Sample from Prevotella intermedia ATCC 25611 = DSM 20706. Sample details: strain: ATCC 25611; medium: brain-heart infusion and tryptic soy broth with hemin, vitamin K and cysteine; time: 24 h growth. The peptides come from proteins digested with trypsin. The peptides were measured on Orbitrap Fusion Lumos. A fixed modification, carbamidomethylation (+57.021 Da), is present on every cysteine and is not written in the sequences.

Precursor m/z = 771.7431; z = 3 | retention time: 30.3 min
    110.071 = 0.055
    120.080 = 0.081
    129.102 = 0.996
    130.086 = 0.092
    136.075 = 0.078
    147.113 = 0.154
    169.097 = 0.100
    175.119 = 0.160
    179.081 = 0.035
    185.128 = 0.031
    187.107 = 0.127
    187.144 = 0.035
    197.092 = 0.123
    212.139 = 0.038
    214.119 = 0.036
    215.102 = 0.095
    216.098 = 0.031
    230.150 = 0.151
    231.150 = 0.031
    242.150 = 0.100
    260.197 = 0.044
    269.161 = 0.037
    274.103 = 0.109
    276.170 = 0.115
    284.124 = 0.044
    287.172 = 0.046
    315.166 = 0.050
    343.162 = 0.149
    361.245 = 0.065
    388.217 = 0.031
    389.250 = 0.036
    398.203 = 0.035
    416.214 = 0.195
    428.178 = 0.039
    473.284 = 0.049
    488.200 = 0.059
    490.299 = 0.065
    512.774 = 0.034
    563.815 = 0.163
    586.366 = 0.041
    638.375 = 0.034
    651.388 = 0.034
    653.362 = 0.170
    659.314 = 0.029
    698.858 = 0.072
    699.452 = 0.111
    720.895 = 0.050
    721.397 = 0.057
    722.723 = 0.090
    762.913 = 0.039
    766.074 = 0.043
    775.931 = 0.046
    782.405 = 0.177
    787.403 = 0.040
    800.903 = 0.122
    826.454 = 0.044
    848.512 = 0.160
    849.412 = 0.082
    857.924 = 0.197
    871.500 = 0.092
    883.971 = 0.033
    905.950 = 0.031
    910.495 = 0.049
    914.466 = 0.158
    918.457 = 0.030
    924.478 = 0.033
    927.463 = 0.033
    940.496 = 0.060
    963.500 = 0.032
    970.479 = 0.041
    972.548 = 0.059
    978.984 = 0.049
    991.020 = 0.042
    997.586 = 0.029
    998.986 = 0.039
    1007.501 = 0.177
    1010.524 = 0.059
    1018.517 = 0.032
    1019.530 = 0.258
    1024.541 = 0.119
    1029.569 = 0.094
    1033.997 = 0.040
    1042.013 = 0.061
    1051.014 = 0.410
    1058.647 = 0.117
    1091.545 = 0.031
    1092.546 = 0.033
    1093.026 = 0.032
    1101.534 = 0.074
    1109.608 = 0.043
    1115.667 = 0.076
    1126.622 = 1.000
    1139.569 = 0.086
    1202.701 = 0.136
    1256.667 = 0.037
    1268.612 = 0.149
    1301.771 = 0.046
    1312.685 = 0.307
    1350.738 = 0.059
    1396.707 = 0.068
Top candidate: FKGTNNTTVYGNRIEGTVTIK
Confidence: 90%
Competing matches: none
Modifications: none; Monoisotopic mass: 2312.2125 Da; Explained intensity: 24%; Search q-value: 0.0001
Fragment annotation: imm F (120.080) | y1-H2O (129.102) | y1-NH3 (130.086) | imm Y (136.075) | y1 (147.113) | y2 (260.197) | b2 (276.170) | y3 (361.245) | y20³⁺ (722.723) | precursor-NH3³⁺ (766.074) | y14²⁺ (775.931) | y15²⁺ (826.454) | b17-H2O²⁺ (918.457) | b17²⁺ (927.463) | y17²⁺ (940.496) | y18²⁺ (991.020) | y19-H2O²⁺ (1010.524) | b19-H2O²⁺ (1018.517) | y19²⁺ (1019.530) | y12 (1350.738)
Another precursor seems to contribute: TKGEPGTGDIIQAVR/2 at m/z 771.42, with y1 (175.119) | b2 (230.150) | b3 (287.172) | b4 (416.214) | y4 (473.284) | y5 (586.366) | y6 (699.452) | y8 (871.500) | y9 (972.548) | y10 (1029.569) | y11 (1126.622) | y13 (1312.685)